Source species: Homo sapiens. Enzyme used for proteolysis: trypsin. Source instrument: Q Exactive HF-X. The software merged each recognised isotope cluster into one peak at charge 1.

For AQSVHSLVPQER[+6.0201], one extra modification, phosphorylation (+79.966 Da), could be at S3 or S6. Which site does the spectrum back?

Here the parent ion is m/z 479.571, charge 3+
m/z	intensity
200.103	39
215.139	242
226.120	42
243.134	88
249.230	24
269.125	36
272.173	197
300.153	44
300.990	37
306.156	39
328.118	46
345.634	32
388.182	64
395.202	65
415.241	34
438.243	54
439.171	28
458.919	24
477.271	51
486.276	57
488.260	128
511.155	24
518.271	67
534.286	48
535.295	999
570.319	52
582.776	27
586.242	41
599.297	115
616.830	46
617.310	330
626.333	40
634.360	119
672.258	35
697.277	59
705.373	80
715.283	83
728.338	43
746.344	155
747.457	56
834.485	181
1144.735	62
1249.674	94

Take y8^2 at 486.276 and y7 at 834.485: this evidence fits S3 and not S6. Answer: S3 (AQS[+79.9663]VHSLVPQER[+6.0201]).

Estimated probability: 0.98
Annotation:
| m/z | ion |
|---|---|
| 438.243 | y3 |
| 535.295 | y4 |
| 634.360 | y5 |
| 747.457 | y6 |
| 834.485 | y7 |
| 486.276 | y8^2 |
| 200.103 | b2 |
| 345.634 | b6^2 |
| 518.271 | y4-17 |
| 477.271 | y8-18^2 |
| 570.319 | y10-98^2 |
| 269.125 | b3-98 |
| 672.258 | b6-18 |
| 705.373 | b7-98 |
| 226.120 | PQ internal |